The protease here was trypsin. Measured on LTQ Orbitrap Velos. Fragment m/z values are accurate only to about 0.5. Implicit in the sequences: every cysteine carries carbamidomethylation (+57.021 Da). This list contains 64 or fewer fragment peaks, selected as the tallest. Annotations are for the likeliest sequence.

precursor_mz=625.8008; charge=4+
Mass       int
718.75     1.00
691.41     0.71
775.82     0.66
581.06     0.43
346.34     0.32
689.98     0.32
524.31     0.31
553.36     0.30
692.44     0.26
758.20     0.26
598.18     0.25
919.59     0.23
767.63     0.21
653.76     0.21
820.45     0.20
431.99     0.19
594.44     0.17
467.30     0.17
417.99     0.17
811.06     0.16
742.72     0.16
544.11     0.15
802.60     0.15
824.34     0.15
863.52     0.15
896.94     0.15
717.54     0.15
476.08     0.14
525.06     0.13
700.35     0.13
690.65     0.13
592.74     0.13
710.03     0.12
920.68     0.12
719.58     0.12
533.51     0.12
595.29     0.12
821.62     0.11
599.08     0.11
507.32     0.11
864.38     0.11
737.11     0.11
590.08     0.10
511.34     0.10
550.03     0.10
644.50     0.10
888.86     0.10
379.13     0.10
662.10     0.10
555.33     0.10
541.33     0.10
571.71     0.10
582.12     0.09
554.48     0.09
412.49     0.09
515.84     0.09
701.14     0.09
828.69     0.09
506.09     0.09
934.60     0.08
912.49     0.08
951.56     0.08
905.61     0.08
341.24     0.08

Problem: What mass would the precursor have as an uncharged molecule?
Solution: From (m/z − 1.00728) × 4 we get 2499.174 Da.

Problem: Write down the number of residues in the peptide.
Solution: Residue count: 22.

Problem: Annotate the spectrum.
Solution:
379.13	y3 +FGR
507.32	y4 +Q
594.44	y5 +S
691.41	y6 +P
346.34	y6++
820.45	y7 +E
919.59	y8 +V
581.06	y10++ +LK
689.98	y12++ +FA
718.75	y13++ +G
775.82	y14++ +N
811.06	y15++ +A
951.56	b8
533.51	b9++ +N
905.61	b16++
700.35	b6-NH3
692.44	y6 isotope
821.62	y7 isotope
920.68	y8 isotope

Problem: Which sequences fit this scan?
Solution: QFCHSGYANGFALKVEPSQFGR (confident, 99%)